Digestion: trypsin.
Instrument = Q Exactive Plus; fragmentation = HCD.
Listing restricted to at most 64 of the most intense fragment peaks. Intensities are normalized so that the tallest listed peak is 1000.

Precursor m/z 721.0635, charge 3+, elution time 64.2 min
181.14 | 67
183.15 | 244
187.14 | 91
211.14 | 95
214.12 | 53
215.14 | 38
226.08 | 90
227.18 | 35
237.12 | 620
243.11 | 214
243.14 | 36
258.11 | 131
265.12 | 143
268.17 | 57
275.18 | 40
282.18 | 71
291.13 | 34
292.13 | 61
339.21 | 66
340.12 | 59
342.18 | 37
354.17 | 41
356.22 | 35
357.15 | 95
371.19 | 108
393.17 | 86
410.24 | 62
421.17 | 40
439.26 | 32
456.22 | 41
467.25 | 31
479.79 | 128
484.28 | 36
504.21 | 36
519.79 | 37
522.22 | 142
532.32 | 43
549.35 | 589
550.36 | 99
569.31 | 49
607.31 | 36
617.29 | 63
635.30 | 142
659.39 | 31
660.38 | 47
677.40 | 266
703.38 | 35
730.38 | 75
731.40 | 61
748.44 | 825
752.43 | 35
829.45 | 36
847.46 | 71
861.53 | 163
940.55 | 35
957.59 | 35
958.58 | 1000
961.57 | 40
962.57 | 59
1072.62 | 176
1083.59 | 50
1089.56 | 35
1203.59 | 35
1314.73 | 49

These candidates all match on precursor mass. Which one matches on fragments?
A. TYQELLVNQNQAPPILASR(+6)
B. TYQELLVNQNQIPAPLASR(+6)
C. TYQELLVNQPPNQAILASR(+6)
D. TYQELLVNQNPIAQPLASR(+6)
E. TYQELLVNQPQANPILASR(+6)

Answer: D
Match counts for b and y ions: 14 for A, 16 for B, 11 for C, 19 for D and 11 for E.

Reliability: 99%
Peaks accounted for:
y1+: 181.14
y2+: 268.17
y3+: 339.21
y5+: 549.35
y5++: 275.18
y6+: 677.40
y7+: 748.44
y8+: 861.53
y9+: 958.58
y9++: 479.79
y10+: 1072.62
y12+: 1314.73
b2+: 265.12
b3+: 393.17
b4+: 522.22
b5+: 635.30
b7+: 847.46
b9+: 1089.56
b10+: 1203.59
y5-NH3+: 532.32
y6-H2O+: 659.39
b4-H2O+: 504.21
b5-H2O+: 617.29
b6-H2O+: 730.38
b7-H2O+: 829.45
a2+: 237.12
a5+: 607.31
int(PI-CO): 183.15
int(PI): 211.14
int(VN): 214.12
int(EL-CO): 215.14
int(LL): 227.18
int(NQ): 243.11
int(EL): 243.14
int(QE): 258.11
int(PIA): 282.18
int(YQ): 292.13
int(VNQ): 342.18
int(ELL): 356.22
int(NQN): 357.15
int(QEL): 371.19
int(PIAQ): 410.24
int(YQE): 421.17
int(QELL): 484.28